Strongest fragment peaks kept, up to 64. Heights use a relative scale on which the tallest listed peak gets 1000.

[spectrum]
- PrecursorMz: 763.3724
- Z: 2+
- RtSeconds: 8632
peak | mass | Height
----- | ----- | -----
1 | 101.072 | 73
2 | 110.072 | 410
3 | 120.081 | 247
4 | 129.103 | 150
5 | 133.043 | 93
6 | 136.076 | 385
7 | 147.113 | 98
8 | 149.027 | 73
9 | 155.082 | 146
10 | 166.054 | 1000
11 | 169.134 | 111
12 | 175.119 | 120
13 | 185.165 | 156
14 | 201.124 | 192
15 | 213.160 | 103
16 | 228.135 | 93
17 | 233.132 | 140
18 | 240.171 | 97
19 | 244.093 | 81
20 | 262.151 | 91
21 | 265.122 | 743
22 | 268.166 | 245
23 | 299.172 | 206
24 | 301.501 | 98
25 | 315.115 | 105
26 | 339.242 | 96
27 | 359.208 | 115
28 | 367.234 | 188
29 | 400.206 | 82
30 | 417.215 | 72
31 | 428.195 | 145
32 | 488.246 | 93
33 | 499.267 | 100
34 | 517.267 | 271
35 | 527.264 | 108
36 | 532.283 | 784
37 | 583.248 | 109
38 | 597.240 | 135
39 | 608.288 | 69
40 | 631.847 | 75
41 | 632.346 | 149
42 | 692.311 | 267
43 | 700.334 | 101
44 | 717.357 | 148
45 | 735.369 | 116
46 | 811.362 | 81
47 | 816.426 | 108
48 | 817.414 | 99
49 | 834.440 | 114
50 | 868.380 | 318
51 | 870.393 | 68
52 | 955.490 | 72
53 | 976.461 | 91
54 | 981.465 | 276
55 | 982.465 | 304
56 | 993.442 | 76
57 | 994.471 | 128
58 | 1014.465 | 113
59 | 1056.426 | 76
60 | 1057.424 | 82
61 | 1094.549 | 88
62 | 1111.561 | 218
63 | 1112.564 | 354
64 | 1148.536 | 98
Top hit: QGLYSSVVC[+57.0215]PGLVM[+15.9949]
Assignment confidence: 0.99
Theoretical neutral mass: 1524.7316 Da | Error: -0.9 ppm | Bonds covered: 7 of 13 | Protein match: 3-keto-steroid reductase/17-beta-hydroxysteroid dehydrogenase 7 (HSD17B7, A0A1D5PWW3) | Protein positions: 214-227 | Protein's organism: Gallus gallus | Neutral mass: 1524.730 Da
Peak annotations: 166.054 (y1); 265.122 (y2); 532.283 (y5); 692.311 (y6); 299.172 (b3); 735.369 (b7); 834.440 (b8); 994.471 (b9); 1148.536 (b11); 201.124 (y2-CH4SO); 417.215 (y4-H2O); 717.357 (b7-H2O); 816.426 (b8-H2O); 817.414 (b8-NH3); 976.461 (b9-H2O); 101.072 (a1); 268.166 (internal-PGL); 315.115 (internal-C[+57.0215]PG); 367.234 (internal-PGLV); 428.195 (internal-C[+57.0215]PGL); 133.043 (imm(C(cam))); 136.076 (imm(Y))

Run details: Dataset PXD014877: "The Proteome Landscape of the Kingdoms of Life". Recorded for this sample: organism: Gallus gallus; fraction: high-pH fraction 7. Protease for the digest: trypsin. The instrument in this experiment was Q Exactive; ions were fragmented by HCD.